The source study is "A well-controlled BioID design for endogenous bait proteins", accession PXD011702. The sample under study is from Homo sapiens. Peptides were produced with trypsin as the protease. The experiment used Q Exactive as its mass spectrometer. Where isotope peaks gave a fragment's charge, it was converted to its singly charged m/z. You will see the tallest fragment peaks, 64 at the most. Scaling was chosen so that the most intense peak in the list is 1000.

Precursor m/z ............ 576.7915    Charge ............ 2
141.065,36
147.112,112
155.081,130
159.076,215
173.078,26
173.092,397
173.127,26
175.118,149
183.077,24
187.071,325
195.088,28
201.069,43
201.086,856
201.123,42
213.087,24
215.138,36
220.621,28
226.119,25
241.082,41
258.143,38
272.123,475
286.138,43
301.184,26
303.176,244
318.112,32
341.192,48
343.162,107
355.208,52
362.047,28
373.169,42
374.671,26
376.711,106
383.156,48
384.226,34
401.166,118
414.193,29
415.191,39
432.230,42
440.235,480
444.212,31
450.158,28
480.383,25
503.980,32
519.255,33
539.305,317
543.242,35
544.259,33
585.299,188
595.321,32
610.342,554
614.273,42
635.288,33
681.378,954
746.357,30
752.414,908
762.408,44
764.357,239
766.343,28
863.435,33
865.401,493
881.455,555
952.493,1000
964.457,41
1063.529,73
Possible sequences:
* AEAEAAAVHGAR	very strong
Formula: C47H77N17O17
Monoisotopic mass: 1151.5683 Da
Precursor error: +0.1 ppm
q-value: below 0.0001
Species: Homo sapiens
Observed mass: 1151.568 Da
Residues whose order the peaks leave open: A1-E2, G10-A11
Fragment annotation:
- 952.493: y10
- 681.378: y7
- 752.414: y8
- 201.086: b2
- 881.455: y9
- 610.342: y6
- 440.235: y4
- 272.123: b3
- 173.092: a2
- 539.305: y5
- 303.176: y3
- 175.118: y1
- 401.166: b4
- 343.162: AEAA internal
- 376.711: y8++
- 1063.529: y11-H2O
- 341.192: y7++
- 383.156: b4-H2O
- 373.169: a4
- 614.273: b7
- 432.230: y9-H2O++
- 543.242: b6
- 195.088: HG internal
- 183.077: b2-H2O